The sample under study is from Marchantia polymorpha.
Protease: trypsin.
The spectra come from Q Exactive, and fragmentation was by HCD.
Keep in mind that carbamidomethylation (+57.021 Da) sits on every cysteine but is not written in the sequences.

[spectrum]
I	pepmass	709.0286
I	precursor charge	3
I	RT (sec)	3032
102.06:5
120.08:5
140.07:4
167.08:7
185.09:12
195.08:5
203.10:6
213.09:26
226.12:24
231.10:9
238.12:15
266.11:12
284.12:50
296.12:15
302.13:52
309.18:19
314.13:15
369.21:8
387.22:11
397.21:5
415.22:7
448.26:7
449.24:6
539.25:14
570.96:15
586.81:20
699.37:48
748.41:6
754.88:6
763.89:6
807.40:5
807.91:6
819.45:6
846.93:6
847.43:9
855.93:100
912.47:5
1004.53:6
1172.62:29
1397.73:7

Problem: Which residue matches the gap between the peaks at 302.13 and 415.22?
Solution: Gap of 113.09 observed, consistent with residue mass 113.08 for leucine or isoleucine (L/I).

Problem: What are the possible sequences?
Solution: {"ETALPSEPQPAGQAGSRPGFK": 0.99}

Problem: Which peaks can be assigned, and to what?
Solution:
102.06 a1
120.08 immonium F
167.08 int(PS-H2O)
185.09 int(PS)
203.10 a2
213.09 b2-H2O
226.12 int(PQ)
231.10 b2
284.12 b3-H2O
296.12 int(PSE-H2O)
302.13 b3
314.13 int(PSE)
369.21 int(ALPS)
387.22 a4
397.21 b4-H2O
415.22 b4
448.26 y4
539.25 int(PSEPQ)
586.81 y12^2
699.37 y14^2
748.41 y7
754.88 y15-H2O^2
763.89 y15^2
807.40 y16^2
819.45 y8
846.93 y17-H2O^2
847.43 y17-NH3^2
855.93 y17^2
912.47 y18^2
1004.53 y10
1172.62 y12
1397.73 y14

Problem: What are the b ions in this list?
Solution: b2, b3 and b4.

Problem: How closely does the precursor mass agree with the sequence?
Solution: Against the calculated m/z of 709.0273, the error is +1.9 ppm.